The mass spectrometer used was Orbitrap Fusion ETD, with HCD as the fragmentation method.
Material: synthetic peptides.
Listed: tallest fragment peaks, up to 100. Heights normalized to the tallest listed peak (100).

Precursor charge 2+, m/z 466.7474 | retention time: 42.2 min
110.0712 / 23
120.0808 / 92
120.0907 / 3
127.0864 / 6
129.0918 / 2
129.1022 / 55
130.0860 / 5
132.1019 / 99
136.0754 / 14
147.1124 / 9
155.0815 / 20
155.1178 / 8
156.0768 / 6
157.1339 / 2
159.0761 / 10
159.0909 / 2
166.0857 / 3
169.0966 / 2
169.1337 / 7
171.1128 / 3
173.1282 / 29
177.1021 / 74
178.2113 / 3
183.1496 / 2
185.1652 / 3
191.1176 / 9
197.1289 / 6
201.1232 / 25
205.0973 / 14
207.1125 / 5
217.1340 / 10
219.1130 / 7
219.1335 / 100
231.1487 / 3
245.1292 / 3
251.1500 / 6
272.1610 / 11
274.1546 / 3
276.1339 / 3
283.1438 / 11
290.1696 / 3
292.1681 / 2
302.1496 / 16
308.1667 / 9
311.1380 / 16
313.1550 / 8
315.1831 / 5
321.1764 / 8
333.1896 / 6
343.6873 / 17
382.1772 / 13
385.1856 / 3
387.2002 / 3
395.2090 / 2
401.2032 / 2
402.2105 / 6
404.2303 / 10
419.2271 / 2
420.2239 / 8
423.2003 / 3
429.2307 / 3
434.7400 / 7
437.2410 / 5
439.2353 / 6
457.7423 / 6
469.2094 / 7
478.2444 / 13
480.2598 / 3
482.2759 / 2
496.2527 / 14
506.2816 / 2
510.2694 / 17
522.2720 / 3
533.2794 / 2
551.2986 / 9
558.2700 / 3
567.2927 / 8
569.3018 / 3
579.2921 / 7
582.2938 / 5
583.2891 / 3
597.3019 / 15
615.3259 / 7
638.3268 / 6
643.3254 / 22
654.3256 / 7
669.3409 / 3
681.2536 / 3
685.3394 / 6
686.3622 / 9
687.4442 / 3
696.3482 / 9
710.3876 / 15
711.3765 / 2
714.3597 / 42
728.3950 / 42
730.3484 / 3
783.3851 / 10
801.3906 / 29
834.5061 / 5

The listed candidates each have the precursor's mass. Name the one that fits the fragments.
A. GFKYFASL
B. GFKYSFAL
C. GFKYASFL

The peptide is GFKYFASL (A). Totals of matched b and y ions: 12 for A, 10 for B and 10 for C.

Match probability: 99%
Ion assignments:
- y1, 132.1019
- y2, 219.1335
- y3, 290.1696
- y4, 437.2410
- y6, 728.3950
- b2, 205.0973
- b3, 333.1896
- b4, 496.2527
- b5, 643.3254
- b6, 714.3597
- b7, 801.3906
- b7²⁺, 401.2032
- y2-H2O, 201.1232
- y3-H2O, 272.1610
- y4-H2O, 419.2271
- y5-H2O, 582.2938
- y6-H2O, 710.3876
- y6-NH3, 711.3765
- y7-H2O²⁺, 429.2307
- b3-H2O, 315.1831
- b4-H2O, 478.2444
- b5-H2O²⁺, 313.1550
- b6-H2O, 696.3482
- b7-H2O, 783.3851
- a2, 177.1021
- a5, 615.3259
- a6, 686.3622
- precursor-H2O²⁺, 457.7423
- int AS, 159.0761
- int FA-CO, 191.1176
- int FA, 219.1130
- int YF-CO, 283.1438
- int KY, 292.1681
- int YF, 311.1380
- int YFA, 382.1772
- int FKY, 439.2353
- int YFAS, 469.2094
- int KYFA, 510.2694
- imm F, 120.0808
- imm Y, 136.0754
- y5-H2O+i, 583.2891